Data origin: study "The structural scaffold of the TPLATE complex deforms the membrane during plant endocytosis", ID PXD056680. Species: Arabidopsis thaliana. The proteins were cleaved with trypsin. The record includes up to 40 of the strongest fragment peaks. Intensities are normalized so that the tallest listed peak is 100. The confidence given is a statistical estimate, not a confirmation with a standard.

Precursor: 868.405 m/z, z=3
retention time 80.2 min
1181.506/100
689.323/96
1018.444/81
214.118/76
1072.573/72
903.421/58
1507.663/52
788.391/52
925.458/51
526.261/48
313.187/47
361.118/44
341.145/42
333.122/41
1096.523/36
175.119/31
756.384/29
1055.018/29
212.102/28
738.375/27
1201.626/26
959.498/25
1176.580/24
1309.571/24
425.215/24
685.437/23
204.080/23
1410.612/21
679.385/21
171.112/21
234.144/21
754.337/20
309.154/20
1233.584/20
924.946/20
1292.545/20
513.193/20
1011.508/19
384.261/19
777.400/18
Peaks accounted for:
175.12: y1+ +R
425.22: y3+ +SY
526.26: y4+ +T
689.32: y5+ +Y
788.39: y6+ +V
903.42: y7+ +D
1018.44: y8+ +D
1181.51: y9+ +Y
1309.57: y10+ +Q
1410.61: y11+ +T
1507.66: y12+ +P
754.34: y12++
171.11: b2+ +LG
756.38: b8+
1096.52: b11+ +PNE
1292.55: y10-NH3+
738.38: b8-H2O+
212.10: internal PN
341.15: internal AD[+57.0215]P
513.19: internal D[+57.0215]PNE
Candidates:
1. LGLGATAD[+57.0215]PNEPTQYDDVYTSYR [0.40]
2. [+57.0215]-LGLGATADPNEPTQYDDVYTSYR [0.30]
The fragments leave the site open.
Observed mass: 2602.193 Da